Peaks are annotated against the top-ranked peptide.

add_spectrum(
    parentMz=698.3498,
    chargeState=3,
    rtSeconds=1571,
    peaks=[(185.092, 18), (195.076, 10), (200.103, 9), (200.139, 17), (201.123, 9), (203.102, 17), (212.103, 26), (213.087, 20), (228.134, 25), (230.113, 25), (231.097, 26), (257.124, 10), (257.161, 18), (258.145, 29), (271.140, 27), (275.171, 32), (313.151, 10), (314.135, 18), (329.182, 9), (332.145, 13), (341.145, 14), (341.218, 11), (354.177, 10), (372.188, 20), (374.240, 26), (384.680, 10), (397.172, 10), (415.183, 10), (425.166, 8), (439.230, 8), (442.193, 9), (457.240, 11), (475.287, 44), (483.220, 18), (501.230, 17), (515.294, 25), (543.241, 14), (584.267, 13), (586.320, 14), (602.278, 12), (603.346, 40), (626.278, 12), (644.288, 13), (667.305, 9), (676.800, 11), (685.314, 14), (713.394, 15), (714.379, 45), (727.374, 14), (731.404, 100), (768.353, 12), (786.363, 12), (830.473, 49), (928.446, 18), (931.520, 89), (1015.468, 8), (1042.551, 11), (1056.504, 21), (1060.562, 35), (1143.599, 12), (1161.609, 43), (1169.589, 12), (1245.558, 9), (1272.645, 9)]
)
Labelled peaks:
275.171,y2 +QK
374.240,y3 +V
475.287,y4 +T
603.346,y5 +Q
731.404,y6 +Q
830.473,y7 +V
931.520,y8 +T
1060.562,y9 +E
1161.609,y10 +T
271.140,b3 +AAQ
372.188,b4 +T
501.230,b5 +E
602.278,b6 +T
257.161,y2-H2O
258.145,y2-NH3
586.320,y5-NH3
713.394,y6-H2O
714.379,y6-NH3
1042.551,y9-H2O
1143.599,y10-H2O
1272.645,y11-NH3
354.177,b4-H2O
483.220,b5-H2O
584.267,b6-H2O
685.314,b7-H2O
786.363,b8-H2O
1015.468,b10-H2O
1245.558,b12-H2O
185.092,int TT-H2O
200.103,int AQ
200.139,int VQ-CO
201.123,int TV
203.102,int TT
212.103,int QT-H2O
213.087,int TE-H2O
228.134,int VQ
230.113,int QT
231.097,int TE
257.124,int QQ
314.135,int TET-H2O
329.182,int TVQ
332.145,int TET
457.240,int TVQQ
Suggested sequence: AAQTETTTQTETVQQTVQK (secure, 99%)
Formula: C85H145N25O36; Mass error: -0.4 ppm; Backbone bonds with an ion: 13 of 18; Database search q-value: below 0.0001; Protein: ABC1 atypical kinase-like domain-containing protein (CTHT_0067700, G0SGV4)

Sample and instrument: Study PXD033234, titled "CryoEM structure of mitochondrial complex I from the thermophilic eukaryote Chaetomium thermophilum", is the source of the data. The sample originates from Thermochaetoides thermophila. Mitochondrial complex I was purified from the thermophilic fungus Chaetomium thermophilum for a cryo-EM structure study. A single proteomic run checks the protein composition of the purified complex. The sample: material: purified mitochondrial complex I. Proteins were cut into peptides with trypsin. Instrument = Orbitrap Fusion Lumos; fragmentation = HCD.